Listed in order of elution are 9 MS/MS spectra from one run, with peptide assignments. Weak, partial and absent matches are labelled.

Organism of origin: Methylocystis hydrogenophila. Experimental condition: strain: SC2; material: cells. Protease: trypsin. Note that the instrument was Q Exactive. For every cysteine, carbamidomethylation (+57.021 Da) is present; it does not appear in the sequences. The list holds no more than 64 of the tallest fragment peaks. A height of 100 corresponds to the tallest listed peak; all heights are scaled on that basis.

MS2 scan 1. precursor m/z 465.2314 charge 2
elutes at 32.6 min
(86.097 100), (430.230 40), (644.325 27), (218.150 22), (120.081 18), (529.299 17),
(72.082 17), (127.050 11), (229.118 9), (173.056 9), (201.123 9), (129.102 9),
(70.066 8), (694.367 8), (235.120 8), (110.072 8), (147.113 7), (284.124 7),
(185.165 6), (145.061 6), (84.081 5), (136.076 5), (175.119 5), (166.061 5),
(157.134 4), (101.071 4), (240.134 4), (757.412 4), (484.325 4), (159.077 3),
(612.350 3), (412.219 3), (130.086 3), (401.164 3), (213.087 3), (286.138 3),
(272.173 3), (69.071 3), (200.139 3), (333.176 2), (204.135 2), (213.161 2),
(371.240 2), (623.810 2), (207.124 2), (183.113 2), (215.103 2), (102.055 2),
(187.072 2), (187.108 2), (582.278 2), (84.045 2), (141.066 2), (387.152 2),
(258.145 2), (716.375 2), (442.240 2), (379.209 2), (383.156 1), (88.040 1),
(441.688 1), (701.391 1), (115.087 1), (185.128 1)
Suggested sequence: GDVDVPEAK [toss-up]
Observed mass: 928.448 Da
Peak labels:
y2 218.150
Imm-V 72.082
b2 173.056
y2-NH3 201.123
y1-H2O 129.102
Imm-P 70.066
y1 147.113
a2 145.061
Imm-K-NH3 84.081
y7 757.412
y1-NH3 130.086
y2-H2O 200.139
Imm-E 102.055
Imm-E-H2O 84.045
b4 387.152
y7^2+ 379.209
Imm-D 88.040

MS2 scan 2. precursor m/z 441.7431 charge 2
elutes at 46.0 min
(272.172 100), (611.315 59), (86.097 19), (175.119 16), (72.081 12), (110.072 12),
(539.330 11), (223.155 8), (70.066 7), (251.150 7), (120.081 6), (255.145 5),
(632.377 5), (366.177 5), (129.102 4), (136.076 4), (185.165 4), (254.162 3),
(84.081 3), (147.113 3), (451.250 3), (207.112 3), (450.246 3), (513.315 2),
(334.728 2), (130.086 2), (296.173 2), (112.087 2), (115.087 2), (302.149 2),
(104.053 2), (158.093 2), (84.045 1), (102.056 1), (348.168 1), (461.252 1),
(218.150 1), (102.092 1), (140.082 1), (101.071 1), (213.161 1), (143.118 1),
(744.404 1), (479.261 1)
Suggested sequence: unknown
Observed mass: 881.472 Da

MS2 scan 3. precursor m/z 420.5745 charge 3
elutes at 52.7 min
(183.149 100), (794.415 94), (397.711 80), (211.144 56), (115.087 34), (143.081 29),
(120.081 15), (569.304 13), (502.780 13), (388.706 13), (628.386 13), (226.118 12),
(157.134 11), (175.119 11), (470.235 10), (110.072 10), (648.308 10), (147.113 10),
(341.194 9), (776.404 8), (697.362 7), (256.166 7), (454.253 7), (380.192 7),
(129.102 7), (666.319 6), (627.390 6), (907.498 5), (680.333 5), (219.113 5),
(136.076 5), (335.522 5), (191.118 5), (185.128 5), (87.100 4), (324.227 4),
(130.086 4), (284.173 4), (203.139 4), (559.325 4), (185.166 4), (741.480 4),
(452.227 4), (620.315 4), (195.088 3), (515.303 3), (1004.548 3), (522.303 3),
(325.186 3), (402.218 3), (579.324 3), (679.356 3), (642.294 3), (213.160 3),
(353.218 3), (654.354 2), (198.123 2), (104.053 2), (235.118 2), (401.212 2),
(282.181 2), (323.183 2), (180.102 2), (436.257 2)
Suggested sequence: no confident match
Observed mass: 1258.702 Da

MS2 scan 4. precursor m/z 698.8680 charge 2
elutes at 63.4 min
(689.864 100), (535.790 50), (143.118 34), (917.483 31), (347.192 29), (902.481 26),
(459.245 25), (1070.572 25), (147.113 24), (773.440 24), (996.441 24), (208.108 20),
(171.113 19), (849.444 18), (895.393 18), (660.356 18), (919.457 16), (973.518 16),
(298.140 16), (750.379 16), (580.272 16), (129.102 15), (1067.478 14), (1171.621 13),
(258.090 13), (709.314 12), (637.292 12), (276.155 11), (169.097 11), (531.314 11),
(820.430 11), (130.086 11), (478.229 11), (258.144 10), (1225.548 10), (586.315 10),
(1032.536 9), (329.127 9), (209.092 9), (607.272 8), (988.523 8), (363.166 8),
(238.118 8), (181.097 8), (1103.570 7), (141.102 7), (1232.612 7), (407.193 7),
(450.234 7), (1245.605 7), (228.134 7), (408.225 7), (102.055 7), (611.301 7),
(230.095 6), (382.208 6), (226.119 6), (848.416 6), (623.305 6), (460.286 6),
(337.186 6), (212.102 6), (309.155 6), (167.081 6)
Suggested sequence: unknown
Observed mass: 1395.721 Da

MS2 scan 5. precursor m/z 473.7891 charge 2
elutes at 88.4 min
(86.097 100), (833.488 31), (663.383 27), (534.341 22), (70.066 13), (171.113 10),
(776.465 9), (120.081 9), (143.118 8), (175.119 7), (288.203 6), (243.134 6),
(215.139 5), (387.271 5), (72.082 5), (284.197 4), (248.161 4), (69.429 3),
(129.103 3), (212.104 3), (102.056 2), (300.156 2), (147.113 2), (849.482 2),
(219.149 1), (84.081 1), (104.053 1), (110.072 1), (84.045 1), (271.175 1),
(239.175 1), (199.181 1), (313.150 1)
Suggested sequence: unassigned
Observed mass: 945.564 Da

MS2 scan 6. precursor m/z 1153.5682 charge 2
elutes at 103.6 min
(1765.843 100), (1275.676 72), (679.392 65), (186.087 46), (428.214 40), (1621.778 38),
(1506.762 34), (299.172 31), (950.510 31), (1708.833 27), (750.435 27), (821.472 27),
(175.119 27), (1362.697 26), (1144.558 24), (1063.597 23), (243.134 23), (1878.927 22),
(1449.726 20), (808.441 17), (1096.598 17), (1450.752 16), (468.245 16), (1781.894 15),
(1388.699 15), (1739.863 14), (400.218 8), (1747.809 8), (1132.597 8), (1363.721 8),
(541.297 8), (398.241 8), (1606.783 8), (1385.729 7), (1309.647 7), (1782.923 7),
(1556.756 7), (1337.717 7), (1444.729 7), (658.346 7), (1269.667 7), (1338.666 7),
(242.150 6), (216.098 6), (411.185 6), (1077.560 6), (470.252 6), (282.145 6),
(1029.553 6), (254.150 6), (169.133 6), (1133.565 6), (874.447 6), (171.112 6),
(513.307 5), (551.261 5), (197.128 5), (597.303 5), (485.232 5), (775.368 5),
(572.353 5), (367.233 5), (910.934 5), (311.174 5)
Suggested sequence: none found
Observed mass: 2305.122 Da

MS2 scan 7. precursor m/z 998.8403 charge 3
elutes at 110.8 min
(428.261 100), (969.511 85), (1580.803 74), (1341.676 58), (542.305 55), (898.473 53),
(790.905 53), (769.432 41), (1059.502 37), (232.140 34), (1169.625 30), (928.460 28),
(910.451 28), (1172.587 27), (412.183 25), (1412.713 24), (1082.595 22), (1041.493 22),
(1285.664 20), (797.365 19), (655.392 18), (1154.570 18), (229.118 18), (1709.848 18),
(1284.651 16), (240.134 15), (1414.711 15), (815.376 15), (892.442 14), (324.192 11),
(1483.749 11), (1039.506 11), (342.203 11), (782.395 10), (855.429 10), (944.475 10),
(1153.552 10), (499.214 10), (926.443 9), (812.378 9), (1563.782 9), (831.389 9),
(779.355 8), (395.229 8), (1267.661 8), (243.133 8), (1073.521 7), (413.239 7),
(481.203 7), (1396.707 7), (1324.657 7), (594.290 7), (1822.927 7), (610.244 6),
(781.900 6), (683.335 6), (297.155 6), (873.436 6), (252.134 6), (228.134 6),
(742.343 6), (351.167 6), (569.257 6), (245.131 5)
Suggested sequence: no confident match
Observed mass: 2993.499 Da

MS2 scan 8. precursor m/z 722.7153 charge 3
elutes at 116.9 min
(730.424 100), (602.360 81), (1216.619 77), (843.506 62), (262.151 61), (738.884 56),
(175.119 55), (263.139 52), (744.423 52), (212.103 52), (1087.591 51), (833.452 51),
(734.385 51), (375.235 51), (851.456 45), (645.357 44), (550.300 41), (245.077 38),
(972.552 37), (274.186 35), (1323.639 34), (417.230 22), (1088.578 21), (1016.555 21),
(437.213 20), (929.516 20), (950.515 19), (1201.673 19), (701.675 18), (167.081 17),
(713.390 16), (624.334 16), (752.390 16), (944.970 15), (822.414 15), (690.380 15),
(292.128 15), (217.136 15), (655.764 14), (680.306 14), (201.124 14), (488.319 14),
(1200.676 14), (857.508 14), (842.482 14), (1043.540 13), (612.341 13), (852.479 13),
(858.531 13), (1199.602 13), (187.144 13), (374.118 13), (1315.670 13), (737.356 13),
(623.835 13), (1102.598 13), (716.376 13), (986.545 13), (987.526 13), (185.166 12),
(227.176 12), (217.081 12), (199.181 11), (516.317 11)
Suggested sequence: no reliable match
Observed mass: 2165.124 Da

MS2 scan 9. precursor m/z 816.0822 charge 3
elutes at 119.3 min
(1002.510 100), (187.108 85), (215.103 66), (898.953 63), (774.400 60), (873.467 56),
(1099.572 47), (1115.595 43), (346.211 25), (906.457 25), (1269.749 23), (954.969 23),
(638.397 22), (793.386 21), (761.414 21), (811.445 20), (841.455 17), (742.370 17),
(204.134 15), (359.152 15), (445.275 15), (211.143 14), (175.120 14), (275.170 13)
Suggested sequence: DVLDALQSFEAAAIEVDDVVAAGK [very likely]
Elemental formula: C107H172N26O39
Precursor mass error: -1.1 ppm
Source protein: DUF748 domain-containing protein (EHO51_03115, A0A3G8M4E4)
Residues: 235-258
Observed mass: 2445.225 Da
Peak labels:
y10 1002.510
a2 187.108
b2 215.103
y8 774.400
y9 873.467
y11 1115.595
y4 346.211
y2 204.134
y5 445.275
y3 275.170